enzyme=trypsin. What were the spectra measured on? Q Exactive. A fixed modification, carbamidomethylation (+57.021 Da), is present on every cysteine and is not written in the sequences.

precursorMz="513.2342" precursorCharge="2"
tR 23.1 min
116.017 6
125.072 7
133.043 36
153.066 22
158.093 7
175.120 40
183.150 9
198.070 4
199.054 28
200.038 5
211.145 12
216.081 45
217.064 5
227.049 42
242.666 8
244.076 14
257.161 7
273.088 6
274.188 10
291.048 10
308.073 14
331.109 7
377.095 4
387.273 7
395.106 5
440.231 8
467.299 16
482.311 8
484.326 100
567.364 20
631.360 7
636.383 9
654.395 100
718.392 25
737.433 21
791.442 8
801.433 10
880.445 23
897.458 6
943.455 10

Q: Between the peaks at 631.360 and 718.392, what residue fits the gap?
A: For a gap of 87.032, the match is serine (S), with residue mass 87.032.

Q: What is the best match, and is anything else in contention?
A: CM(ox)SM(ox)PLVR
Estimated probability: 0.99

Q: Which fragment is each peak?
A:
133.043  a1
158.093  y1-NH3
175.120  y1
242.666  y4++
244.076  b2-CH4SO
257.161  y2-NH3
274.188  y2
308.073  b2
331.109  b3-CH4SO
377.095  b3-H2O
387.273  y3
395.106  b3
467.299  y4-NH3
484.326  y4
567.364  y5-CH4SO
631.360  y5
654.395  y6-CH4SO
718.392  y6
801.433  y7-CH4SO